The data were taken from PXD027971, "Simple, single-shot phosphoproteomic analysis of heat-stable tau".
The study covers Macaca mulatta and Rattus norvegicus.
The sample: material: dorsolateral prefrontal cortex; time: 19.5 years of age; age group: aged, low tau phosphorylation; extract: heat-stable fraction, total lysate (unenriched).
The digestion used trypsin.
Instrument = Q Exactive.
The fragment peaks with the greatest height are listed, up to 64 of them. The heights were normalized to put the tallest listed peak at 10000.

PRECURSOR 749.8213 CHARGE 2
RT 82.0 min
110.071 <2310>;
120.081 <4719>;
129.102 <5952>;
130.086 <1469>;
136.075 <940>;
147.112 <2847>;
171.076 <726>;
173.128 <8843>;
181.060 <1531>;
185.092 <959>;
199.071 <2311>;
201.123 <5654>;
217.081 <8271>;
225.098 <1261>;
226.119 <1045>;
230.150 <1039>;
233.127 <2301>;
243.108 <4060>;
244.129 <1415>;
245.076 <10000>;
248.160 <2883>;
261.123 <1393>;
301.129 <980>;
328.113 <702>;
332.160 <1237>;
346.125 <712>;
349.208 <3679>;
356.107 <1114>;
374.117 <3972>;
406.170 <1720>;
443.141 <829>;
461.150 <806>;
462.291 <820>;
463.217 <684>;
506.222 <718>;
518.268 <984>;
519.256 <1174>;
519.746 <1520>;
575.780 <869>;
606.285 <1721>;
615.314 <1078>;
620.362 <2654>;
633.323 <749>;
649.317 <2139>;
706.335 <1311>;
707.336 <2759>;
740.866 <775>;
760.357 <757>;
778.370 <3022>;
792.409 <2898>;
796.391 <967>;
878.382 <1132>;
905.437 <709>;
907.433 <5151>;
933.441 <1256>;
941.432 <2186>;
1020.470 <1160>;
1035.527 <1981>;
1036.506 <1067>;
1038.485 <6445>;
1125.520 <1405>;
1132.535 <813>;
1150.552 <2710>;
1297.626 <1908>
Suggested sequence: DEESPYATSLYHS
Probability correct: 99%
Modifications: none
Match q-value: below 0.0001
Residues whose order the peaks leave open: D1-E2, H12-S13
Matched peaks: 245.076: b2 | 173.128: internal SL-CO | 217.081: a2 | 1038.485: y9 | 201.123: internal SL | 243.108: y2 | 374.117: b3 | 778.370: y7 | 707.336: y6 | 110.071: H immonium | 233.127: internal PY-CO | 941.432: y8 | 606.285: y5 | 406.170: y3 | 519.746: y9²⁺ | 1125.520: y10 | 261.123: internal PY | 225.098: y2-H2O | 332.160: internal PYA | 519.256: y4 | 1020.470: y9-H2O | 356.107: b3-H2O | 301.129: internal YH | 185.092: internal SP | 136.075: Y immonium | 443.141: b4-H2O | 461.150: b4 | 760.357: y7-H2O | 633.323: internal PYATSL | 346.125: a3